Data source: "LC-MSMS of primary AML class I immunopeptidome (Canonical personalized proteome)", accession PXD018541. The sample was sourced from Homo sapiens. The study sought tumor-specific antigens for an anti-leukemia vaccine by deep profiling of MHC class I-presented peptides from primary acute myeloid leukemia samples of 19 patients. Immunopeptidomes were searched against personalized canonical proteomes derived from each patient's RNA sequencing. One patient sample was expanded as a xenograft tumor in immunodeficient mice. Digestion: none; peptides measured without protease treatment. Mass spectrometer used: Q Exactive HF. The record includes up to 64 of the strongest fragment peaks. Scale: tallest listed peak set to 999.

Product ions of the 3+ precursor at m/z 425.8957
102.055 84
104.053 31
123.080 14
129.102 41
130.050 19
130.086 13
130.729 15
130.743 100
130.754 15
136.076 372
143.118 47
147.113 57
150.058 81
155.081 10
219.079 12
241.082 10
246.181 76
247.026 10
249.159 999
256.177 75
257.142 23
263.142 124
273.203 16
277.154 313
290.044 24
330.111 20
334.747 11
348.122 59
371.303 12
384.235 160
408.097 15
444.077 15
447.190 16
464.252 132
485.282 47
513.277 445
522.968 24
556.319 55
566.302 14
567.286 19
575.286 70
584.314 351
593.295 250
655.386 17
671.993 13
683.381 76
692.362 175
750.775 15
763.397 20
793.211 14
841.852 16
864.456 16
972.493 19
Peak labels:
  102.055 imm E
  104.053 imm M
  129.102 y1-H2O
  130.086 y1-NH3
  147.113 y1
  219.079 SM internal
  246.181 y2
  256.177 b2
  257.142 b4++
  330.111 ESM-H2O internal
  348.122 ESM internal
  384.235 b3
  447.190 VESM internal
  464.252 y4
  485.282 a4
  513.277 b4
  556.319 a5
  566.302 b5-H2O
  567.286 b5-NH3
  575.286 y5-H2O
  584.314 b5
  593.295 y5
  655.386 a6
  683.381 b6
  692.362 y6
  763.397 y7
Leading candidate: RVQEAVESMVK (99%)
Modifications: none; Theoretical neutral mass: 1274.6653 Da; Error: -0.0 ppm; Share of listed intensity explained: 50%; Bonds covered: 8 of 10; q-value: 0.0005; Taxon: Homo sapiens; Order not shown by the fragments: R1-V2, S8-M9